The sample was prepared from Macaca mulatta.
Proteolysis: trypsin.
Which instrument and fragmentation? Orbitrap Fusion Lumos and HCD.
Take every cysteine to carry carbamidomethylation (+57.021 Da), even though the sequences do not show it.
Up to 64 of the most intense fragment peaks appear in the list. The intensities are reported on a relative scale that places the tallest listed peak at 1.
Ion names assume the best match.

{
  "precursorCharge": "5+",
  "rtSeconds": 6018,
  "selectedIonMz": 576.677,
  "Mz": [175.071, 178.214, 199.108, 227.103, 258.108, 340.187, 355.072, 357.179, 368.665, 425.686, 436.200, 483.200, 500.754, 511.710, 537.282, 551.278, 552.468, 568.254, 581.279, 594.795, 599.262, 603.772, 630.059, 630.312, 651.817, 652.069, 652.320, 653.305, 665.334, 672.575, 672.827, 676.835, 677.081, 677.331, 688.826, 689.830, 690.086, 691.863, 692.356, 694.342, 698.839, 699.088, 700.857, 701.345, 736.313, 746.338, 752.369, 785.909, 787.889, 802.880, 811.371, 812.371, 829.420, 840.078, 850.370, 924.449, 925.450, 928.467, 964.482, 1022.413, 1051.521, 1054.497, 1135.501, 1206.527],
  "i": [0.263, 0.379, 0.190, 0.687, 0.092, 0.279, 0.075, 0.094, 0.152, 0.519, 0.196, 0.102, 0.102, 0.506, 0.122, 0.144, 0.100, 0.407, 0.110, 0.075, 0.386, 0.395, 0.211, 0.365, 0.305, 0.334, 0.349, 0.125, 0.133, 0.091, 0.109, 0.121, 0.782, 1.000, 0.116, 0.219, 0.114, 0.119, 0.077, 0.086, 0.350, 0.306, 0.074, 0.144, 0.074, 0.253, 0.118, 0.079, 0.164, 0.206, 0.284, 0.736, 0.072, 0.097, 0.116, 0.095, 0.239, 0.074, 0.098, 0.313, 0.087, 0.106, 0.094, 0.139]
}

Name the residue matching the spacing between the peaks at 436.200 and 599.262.
The step is 163.062; tyrosine (Y) has residue mass 163.063 and matches it.

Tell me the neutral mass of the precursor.
Subtract 1.00728 from the m/z and multiply the result by 5: 2878.349 Da.

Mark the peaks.
- b2, 175.07
- b3-H2O, 258.11
- internal-N(deam)AVA, 357.18
- y5 2+, 368.67
- y7 2+, 425.69
- y3, 436.20
- y8 2+, 483.20
- y9 2+, 511.71
- y10 2+, 568.25
- y16 3+, 581.28
- y4, 599.26
- y11 2+, 603.77
- y12 2+, 653.31
- y13 2+, 688.83
- y14 2+, 746.34
- b13 2+, 752.37
- b14 2+, 787.89
- y15 2+, 802.88
- y7, 850.37
- y9, 1022.41
- y10, 1135.50
- y11, 1206.53

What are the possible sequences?
SSTSPDRIFFHLN(deam)AVALGDGGHYTCR
Confidence: 98%

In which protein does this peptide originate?
Alpha-1-B glycoprotein (A1BG, F7FJQ0), residues 303 to 328.

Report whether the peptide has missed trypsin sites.
Cleavage did not occur after R7; the total is 1.